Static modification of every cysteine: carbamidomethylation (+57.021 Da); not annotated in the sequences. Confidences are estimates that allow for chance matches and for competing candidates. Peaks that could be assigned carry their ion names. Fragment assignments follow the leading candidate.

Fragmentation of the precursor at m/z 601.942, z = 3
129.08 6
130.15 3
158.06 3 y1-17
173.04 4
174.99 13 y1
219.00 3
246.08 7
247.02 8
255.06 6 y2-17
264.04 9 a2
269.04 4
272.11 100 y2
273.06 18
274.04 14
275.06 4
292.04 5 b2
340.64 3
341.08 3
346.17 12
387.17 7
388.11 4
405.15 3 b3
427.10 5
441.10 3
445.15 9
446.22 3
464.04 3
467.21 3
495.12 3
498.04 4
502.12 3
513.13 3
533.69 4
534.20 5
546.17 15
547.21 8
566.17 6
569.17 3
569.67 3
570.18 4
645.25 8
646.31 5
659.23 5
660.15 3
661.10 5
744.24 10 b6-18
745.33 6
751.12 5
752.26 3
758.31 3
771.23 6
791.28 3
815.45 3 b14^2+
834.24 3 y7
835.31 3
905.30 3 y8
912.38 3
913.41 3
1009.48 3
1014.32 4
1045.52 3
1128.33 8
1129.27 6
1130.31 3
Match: QYLPEMHANAFDDPR
Confidence: 99%
Share of listed intensity explained: 36%; Cleavages seen: 6 of 14; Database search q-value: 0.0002; Protein's organism: Trichodesmium erythraeum

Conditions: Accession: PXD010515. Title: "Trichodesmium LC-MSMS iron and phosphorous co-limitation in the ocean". Origin (species): Trichodesmium erythraeum IMS101. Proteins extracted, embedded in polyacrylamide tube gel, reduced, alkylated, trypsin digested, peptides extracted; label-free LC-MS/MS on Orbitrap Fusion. Digestion was done with trypsin. Data were collected on Orbitrap Fusion. Fragment masses are of low resolution, good to about 0.5 m/z.